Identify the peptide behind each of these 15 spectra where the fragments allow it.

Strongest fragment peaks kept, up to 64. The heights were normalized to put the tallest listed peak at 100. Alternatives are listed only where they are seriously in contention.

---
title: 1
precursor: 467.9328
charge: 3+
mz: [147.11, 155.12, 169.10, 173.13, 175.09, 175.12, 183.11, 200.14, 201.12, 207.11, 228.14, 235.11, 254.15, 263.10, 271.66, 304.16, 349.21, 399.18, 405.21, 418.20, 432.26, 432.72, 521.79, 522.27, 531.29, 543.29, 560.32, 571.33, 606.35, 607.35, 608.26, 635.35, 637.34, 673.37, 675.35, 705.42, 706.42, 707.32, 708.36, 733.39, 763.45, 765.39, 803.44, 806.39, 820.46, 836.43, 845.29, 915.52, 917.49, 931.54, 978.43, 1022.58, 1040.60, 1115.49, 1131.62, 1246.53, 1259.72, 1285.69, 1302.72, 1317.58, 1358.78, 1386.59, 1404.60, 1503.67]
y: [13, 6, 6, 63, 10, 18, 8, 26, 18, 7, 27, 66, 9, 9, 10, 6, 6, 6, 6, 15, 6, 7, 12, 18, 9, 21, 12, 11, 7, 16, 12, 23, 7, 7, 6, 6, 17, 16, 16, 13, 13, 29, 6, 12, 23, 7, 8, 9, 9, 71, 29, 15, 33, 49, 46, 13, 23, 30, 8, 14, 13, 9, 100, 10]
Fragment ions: 931.54 y8+, 1131.62 y10+, 1285.69 y11-NH3+, 635.35 y5+, 175.12 y1+, 522.27 y4+, 763.45 y6+, 521.79 y9-H2O++, 254.15 b2-NH3+, 1302.72 y11+, 432.26 b8-NH3++
Rank 1: VK(+43.01)AEPAKIEAFR
Confidence: 75%
Also possible: (+43.01)-VKAEPAKIEAFR, 15%
Species: Homo sapiens; Neutral mass: 1400.777 Da

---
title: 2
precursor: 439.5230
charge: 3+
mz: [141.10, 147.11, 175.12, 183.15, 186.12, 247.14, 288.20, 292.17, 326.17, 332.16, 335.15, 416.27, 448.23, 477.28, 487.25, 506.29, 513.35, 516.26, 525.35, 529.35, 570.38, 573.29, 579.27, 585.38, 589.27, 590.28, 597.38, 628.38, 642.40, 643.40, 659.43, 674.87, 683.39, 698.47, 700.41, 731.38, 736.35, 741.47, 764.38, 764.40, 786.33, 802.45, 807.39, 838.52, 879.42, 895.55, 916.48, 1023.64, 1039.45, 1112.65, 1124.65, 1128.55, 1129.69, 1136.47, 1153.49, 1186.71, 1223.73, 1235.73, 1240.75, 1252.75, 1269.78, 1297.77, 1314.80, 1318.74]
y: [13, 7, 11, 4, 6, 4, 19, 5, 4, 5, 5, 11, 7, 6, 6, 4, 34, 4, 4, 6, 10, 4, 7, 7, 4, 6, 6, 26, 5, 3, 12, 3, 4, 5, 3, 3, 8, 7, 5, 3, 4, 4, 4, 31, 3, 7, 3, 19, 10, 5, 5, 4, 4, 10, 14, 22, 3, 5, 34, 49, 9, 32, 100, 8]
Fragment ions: 1153.49 y8+, 175.12 y1+, 1039.45 y7+, 1136.47 y8-NH3+, 448.23 y3+, 579.27 y4+, 335.15 y2+, 764.40 y5+, 879.42 y6+
Rank 1: YNC(+57.02)DK(+57.02)MIC(+57.02)R
Confidence: 40%
Also possible: n/a
Neutral mass: 1315.547 Da

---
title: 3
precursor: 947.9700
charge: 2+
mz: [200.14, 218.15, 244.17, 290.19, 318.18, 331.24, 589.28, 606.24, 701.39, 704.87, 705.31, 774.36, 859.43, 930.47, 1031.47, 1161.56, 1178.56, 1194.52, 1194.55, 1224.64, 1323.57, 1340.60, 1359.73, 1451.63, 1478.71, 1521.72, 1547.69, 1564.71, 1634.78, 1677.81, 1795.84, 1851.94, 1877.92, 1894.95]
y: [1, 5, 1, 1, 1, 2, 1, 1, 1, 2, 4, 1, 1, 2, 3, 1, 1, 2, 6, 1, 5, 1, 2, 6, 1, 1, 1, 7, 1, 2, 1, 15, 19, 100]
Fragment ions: 1894.95 prec+, 1564.71 b12+, 1451.63 b11+, 1323.57 b10+, 218.15 y2+, 1031.47 b8+, 331.24 y3+, 704.87 y11++, 1677.81 b13+, 1194.52 b9+, 1547.69 b12-NH3+, 200.14 y2-H2O+, 774.36 b6+
Rank 1: (+43.01)-TLNDMRQEYEQLIAK
Confidence: 80%
Also possible: n/a
Neutral mass: 1893.925 Da

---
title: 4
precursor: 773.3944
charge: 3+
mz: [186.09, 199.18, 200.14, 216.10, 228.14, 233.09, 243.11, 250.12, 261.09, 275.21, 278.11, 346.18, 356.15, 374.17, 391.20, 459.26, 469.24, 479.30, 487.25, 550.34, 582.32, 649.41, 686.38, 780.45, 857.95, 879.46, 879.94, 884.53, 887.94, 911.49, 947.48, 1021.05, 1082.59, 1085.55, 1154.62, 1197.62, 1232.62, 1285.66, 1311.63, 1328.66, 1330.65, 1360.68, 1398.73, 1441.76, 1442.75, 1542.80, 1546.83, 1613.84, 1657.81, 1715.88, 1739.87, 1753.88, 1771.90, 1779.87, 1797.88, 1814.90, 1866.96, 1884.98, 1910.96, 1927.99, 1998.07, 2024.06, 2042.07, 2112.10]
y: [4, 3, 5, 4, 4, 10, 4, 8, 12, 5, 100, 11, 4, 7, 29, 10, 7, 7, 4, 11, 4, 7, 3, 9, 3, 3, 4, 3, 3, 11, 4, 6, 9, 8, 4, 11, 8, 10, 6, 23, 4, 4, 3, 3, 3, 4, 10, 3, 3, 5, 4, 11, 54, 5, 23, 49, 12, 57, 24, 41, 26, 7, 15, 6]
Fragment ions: 278.11 b2+, 1814.90 y16+, 1927.99 y17+, 391.20 b3+, 1910.96 y17-NH3+, 1797.88 y16-NH3+, 1328.66 y11+, 261.09 b2-NH3+, 550.34 y5+, 1197.62 y10+, 911.49 y8+, 780.45 y7+, 1082.59 y9+, 250.12 a2+, 2024.06 y18-NH3+, 479.30 y4+, 374.17 b3-NH3+, 649.41 y6+, 1311.63 y11-NH3+, 1021.05 y18++, 200.14 int NI-CO, 275.21 y2+, 228.14 int NI, 487.25 b4-NH3+, 1542.80 y13+, 216.10 int TN, 1739.87 y15-H2O+, 879.46 y15++, 1441.76 y12+
Rank 1: YNILGTNTIMDK(+43.01)MMVAGFKK
Confidence: 90%
Also possible: n/a
Species: Homo sapiens; Neutral mass: 2317.161 Da

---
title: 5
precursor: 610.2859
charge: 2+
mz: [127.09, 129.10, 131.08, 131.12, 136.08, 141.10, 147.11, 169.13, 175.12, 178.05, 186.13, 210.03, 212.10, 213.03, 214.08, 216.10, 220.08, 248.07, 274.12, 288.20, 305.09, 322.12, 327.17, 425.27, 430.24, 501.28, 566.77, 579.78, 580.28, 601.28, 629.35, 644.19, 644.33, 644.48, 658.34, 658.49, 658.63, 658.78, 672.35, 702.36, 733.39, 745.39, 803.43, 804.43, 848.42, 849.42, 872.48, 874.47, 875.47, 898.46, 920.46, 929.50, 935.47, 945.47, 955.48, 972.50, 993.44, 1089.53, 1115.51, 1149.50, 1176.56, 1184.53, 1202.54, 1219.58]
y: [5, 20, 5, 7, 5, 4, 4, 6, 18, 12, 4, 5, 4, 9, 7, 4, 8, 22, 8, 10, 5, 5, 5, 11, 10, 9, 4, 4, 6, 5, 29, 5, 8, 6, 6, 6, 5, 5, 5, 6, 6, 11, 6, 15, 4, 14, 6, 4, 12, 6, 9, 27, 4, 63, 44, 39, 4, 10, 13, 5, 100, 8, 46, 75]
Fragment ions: 955.48 y8-NH3+, 972.50 y8+, 629.35 y5+, 248.07 b2+, 175.12 y1+, 1115.51 y9-NH3+, 425.27 y3+, 288.20 y2+, 220.08 a2+, 898.46 y7-NH3+, 305.09 b3+, 601.28 prec-H2O++, 566.77 y9++
Rank 1: SC(+57.02)GK(+43.01)DGFHIR
Confidence: 75%
Also possible: n/a
Neutral mass: 1218.557 Da

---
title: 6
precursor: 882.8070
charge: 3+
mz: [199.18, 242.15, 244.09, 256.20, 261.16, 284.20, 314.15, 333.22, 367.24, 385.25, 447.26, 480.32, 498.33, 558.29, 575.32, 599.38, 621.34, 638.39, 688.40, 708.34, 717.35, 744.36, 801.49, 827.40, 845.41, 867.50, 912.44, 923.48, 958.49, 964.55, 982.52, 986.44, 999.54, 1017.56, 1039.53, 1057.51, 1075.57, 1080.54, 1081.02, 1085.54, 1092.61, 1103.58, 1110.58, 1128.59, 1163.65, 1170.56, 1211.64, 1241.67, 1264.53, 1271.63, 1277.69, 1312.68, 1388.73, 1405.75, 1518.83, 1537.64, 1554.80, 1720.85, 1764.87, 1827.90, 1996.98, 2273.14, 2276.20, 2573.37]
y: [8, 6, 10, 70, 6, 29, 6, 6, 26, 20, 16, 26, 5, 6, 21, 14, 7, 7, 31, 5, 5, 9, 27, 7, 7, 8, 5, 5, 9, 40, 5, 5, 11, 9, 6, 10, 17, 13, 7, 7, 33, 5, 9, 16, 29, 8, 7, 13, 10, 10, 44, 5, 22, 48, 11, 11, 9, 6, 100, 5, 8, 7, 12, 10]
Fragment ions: 256.20 a2+, 1405.75 y12+, 1277.69 y11+, 964.55 y8+, 1092.61 y9+, 688.40 y6+, 284.20 b2+, 1163.65 y10+, 801.49 y7+, 480.32 b4-H2O+, 367.24 b3-H2O+, 1388.73 y12-NH3+, 575.32 y5+, 385.25 b3+, 1075.57 y9-NH3+, 447.26 y4+, 1128.59 b10+, 599.38 b5+, 1241.67 b11+, 1518.83 y13+, 244.09 int QD, 1110.58 b10-H2O+, 867.50 b8-H2O+, 638.39 b6-H2O+, 558.29 y5-NH3+, 333.22 y3+, 242.15 int QI, 314.15 int QNA, 982.52 b9-H2O+, 498.33 b4+
Rank 1: (+57.02)-IITITGTQDQIQNAQYLLQNSVK
Confidence: 70%
Also possible: n/a
Neutral mass: 2645.399 Da

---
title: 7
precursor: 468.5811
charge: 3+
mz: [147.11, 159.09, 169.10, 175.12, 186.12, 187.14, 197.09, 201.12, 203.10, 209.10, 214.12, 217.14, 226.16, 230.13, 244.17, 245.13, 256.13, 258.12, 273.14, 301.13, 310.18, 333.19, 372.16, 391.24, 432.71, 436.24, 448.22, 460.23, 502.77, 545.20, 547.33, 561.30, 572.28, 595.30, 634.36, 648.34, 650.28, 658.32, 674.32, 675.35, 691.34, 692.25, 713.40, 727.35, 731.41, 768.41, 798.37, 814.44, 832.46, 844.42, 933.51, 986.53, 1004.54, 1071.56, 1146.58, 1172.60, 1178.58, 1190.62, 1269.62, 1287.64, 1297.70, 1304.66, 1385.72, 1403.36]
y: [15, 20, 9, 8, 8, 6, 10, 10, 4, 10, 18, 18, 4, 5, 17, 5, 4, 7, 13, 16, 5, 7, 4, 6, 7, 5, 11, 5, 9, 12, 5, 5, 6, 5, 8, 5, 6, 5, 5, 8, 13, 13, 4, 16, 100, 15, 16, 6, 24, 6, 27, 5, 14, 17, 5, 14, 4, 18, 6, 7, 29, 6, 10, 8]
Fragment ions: 731.41 y6+, 933.51 y8+, 832.46 y7+, 159.09 W immonium, 214.12 b2+, 1190.62 y10+, 301.13 int NW, 147.11 y1+, 1004.54 y9+, 1172.60 y10-H2O+, 273.14 int NW-CO, 197.09 b2-NH3+, 502.77 y9++, 186.12 a2+, 634.36 y5+, 1287.64 y11-NH3+, 258.12 int WA, 1304.66 y11+, 814.44 y7-H2O+, 572.28 b5+, 547.33 y4+, 230.13 int WA-CO, 986.53 y9-H2O+, 713.40 y6-H2O+, 203.10 int TT
Rank 1: VNWATTPSSQK(+57.02)K
Confidence: 70%
Also possible: n/a
Neutral mass: 1402.721 Da

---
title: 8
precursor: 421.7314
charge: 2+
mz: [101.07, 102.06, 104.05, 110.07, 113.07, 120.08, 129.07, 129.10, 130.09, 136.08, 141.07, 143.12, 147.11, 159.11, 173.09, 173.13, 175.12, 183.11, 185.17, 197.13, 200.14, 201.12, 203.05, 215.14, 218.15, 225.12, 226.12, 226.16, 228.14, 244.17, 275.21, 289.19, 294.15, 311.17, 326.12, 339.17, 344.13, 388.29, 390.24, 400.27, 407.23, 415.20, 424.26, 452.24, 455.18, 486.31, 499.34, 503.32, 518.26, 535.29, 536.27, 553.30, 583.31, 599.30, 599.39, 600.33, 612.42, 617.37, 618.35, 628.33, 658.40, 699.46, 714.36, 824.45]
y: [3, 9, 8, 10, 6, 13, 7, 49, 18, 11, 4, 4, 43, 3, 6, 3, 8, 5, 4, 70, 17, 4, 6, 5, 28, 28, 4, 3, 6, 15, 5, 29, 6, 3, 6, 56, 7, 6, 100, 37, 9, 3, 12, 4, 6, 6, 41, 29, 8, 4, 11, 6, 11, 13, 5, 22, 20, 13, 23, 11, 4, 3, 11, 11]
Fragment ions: 129.10 y1-H2O+, 147.11 y1+, 499.34 y4+, 400.27 y3+, 612.42 y5+, 130.09 y1-NH3+, 244.17 y2+, 599.30 b5+, 344.13 b3+, 326.12 b3-H2O+, 203.05 a2+, 226.16 y2-H2O+, 699.46 y6+
Rank 1: C(+39.99)SLVRPK
Confidence: 90%
Also possible: n/a
Species: Homo sapiens; Neutral mass: 841.448 Da

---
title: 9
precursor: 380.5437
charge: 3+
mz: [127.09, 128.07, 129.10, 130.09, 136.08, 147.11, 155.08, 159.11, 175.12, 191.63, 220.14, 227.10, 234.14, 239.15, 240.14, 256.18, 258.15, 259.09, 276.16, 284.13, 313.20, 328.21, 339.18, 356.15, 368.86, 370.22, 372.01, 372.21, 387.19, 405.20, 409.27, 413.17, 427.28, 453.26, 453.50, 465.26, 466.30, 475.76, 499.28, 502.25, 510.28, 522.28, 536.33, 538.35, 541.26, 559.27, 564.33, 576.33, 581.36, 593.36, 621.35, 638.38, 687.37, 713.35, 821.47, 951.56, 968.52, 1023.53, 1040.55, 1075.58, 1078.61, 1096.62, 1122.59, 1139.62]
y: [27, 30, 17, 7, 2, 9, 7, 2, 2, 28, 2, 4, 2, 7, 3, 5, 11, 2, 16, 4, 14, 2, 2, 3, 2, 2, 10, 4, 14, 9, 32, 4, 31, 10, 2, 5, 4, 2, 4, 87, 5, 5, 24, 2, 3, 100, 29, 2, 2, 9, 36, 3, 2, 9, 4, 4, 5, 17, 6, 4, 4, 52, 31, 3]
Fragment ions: none made
Rank 1: no peptide assigned
Neutral mass: 1138.609 Da

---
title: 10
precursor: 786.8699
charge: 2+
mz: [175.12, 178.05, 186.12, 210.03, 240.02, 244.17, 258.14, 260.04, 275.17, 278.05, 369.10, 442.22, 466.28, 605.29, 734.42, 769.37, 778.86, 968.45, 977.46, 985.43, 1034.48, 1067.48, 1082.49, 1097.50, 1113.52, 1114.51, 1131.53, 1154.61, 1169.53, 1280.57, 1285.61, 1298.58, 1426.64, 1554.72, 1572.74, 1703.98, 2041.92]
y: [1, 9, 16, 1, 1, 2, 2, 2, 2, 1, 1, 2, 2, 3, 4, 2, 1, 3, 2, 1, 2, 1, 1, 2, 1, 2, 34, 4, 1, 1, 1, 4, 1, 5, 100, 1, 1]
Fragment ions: 1572.74 prec+, 1131.53 y11+, 1298.58 b13+, 968.45 b10+, 605.29 y5+, 1114.51 y11-NH3+, 275.17 y2+, 442.22 b4+, 1034.48 y10+, 258.14 y2-NH3+, 977.46 y9+, 1169.53 b12+, 1280.57 b13-H2O+, 1082.49 b11+, 1113.52 y11-H2O+, 1426.64 b14+
Rank 1: C(+39.99)IGKPGGSLDNSEQK
Confidence: 70%
Also possible: n/a
Neutral mass: 1571.725 Da

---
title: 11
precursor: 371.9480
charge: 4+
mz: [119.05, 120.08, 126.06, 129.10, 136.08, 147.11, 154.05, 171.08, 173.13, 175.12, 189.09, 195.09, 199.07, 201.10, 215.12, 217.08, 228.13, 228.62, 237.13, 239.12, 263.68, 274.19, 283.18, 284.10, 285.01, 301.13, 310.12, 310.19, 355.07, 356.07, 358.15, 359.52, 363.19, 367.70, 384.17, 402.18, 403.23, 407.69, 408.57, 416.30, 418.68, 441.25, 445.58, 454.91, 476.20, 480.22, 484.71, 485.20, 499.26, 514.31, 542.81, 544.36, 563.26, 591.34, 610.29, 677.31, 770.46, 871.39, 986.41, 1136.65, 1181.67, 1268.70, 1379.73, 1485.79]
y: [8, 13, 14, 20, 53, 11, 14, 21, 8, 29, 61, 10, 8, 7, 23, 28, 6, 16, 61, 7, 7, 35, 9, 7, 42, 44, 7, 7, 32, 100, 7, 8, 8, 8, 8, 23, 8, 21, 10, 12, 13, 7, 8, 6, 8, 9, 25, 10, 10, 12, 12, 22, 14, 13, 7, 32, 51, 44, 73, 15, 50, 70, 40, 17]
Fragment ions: 1268.70 y10+, 189.09 a2+, 770.46 y6+, 1181.67 y9+, 1379.73 y11-H2O+, 217.08 b2+, 544.36 y4+, 129.10 y1-H2O+, 591.34 y9++, 416.30 y3+, 542.81 y8++, 147.11 y1+, 499.26 int ESPK(+57.02), 199.07 b2-H2O+, 367.70 prec-NH3++++, 441.25 y7-H2O++
Rank 1: SESPK(+57.02)EPEQLRK
Confidence: 55%
Also possible: SESPKE(+57.02)PEQLRK, 15%
Neutral mass: 1483.763 Da

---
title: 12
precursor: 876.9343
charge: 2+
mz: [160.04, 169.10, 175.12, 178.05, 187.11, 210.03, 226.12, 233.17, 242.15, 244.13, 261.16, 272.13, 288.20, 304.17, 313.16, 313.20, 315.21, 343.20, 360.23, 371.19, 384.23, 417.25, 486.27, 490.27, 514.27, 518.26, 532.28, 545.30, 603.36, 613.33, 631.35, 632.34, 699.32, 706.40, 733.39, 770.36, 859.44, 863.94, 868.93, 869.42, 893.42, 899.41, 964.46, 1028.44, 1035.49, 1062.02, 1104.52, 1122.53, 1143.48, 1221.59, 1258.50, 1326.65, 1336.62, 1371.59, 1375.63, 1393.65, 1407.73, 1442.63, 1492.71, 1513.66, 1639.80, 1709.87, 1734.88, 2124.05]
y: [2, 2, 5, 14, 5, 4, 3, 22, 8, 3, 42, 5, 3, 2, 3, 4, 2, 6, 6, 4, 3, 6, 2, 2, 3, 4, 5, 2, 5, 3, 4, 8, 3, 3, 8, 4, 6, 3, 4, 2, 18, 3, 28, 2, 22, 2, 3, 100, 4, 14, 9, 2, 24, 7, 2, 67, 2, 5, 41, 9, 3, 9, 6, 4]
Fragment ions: 1122.53 y10+, 1393.65 y13+, 261.16 b2+, 1492.71 y14+, 964.46 y8+, 1336.62 b13+, 1035.49 y9+, 233.17 a2+, 893.42 y7+, 1221.59 y11+, 632.34 y5+, 733.39 y6+, 417.25 b4+, 360.23 b3+, 603.36 a6+, 175.12 y1+, 532.28 b5+, 272.13 int VGN(+0.98), 187.11 int VS, 371.19 int QEL, 631.35 b6+, 1104.52 b11-NH3+, 288.20 y2+, 514.27 b5-H2O+, 613.33 b6-H2O+, 1639.80 y15+, 169.10 int VS-H2O, 1375.63 y13-H2O+, 304.17 int FVG, 545.30 y4+
Rank 1: IFVGN(+0.98)VSAAC(+57.02)TSQELR
Confidence: 99%
Also possible: n/a
Species: Homo sapiens; Neutral mass: 1751.854 Da

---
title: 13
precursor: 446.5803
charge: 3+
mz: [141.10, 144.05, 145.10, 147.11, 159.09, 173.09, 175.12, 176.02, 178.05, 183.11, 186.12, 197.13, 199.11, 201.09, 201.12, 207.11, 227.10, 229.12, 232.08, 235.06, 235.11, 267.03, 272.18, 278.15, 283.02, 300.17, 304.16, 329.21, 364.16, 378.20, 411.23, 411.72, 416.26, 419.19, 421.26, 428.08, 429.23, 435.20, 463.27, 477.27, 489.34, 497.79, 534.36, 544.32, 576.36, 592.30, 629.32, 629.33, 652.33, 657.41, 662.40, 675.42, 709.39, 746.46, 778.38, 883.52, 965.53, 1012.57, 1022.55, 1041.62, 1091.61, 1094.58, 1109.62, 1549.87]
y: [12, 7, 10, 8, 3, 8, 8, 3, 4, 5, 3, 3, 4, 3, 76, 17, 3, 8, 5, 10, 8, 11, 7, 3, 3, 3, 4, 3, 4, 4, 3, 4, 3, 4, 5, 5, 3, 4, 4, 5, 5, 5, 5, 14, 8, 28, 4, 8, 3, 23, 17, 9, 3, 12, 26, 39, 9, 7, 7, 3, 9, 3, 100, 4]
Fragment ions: 1109.62 y9+, 201.12 a2+, 883.52 y7+, 746.46 y6+, 1091.61 y9-H2O+, 675.42 y5+, 576.36 y4+, 229.12 b2+, 147.11 y1+, 1012.57 y8+, 421.26 int HAVL, 497.79 y8-H2O++, 463.27 y3+, 435.20 int PEHA, 199.11 int PE-CO, 364.16 int PEH, 227.10 int PE, 429.23 b8-H2O++, 278.15 y2+
Rank 1: DLPEHAVLK(+57.02)MK
Confidence: 75%
Also possible: n/a
Neutral mass: 1336.719 Da

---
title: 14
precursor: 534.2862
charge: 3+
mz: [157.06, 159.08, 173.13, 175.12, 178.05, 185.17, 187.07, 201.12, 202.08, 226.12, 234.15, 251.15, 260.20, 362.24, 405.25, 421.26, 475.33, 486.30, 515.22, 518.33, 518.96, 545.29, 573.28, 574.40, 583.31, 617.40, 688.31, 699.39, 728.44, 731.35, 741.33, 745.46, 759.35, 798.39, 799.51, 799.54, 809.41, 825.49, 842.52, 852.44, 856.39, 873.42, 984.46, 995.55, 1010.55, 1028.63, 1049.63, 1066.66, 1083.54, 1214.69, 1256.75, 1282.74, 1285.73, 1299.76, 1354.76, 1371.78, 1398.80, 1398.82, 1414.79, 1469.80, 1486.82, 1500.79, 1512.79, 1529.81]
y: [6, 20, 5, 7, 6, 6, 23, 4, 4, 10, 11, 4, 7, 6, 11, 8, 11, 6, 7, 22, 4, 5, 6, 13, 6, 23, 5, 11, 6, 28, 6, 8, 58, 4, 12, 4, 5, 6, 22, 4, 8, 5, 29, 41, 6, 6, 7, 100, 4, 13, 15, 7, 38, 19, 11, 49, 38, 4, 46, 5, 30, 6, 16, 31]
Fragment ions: 759.35 b7+, 1414.79 y12+, 1529.81 y13+, 984.46 b9+, 731.35 a7+, 187.07 b2+, 617.40 y5+, 518.33 y4+, 842.52 y7+, 159.08 a2+, 1299.76 y11+, 1512.79 y13-NH3+, 405.25 y3+, 234.15 y2+, 699.39 y12-NH3++, 226.12 int PQ, 745.46 y6+, 1282.74 y11-NH3+, 515.22 b5+, 825.49 y7-NH3+, 741.33 b7-H2O+, 728.44 y6-NH3+, 1083.54 b10+
Rank 1: ADDGRPFPQVIK(+43.01)SK
Confidence: 90%
Also possible: n/a
Species: Homo sapiens; Neutral mass: 1599.837 Da

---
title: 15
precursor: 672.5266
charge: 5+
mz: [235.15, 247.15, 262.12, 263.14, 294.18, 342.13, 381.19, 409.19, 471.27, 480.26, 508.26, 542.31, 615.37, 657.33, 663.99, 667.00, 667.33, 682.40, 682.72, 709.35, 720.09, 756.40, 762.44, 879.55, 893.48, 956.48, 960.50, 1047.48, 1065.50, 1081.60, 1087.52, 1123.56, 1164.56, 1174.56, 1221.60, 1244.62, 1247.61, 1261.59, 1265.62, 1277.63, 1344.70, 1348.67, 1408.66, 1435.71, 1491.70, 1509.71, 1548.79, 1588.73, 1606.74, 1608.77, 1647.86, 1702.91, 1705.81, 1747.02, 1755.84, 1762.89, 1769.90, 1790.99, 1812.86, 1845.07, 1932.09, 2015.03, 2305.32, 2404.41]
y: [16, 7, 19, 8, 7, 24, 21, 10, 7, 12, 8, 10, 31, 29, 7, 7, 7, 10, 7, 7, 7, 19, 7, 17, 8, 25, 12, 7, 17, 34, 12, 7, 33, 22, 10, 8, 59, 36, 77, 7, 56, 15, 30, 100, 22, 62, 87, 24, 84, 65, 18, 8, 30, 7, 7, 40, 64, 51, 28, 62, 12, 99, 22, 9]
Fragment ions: none made
Rank 1: not identified
Neutral mass: 3357.597 Da

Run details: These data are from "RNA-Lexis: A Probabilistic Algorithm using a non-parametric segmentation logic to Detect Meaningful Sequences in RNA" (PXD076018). The sample comes from Homo sapiens. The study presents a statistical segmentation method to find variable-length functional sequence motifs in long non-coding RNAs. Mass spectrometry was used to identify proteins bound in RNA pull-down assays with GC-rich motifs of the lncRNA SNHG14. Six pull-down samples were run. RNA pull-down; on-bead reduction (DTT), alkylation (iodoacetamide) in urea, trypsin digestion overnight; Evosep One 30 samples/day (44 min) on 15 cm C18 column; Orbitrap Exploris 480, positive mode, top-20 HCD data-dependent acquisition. Proteolytic enzyme: trypsin. The experiment used Orbitrap Exploris 480 as its mass spectrometer. The peak lists were processed by MaxQuant, which moves fragments of known charge to their 1+ m/z.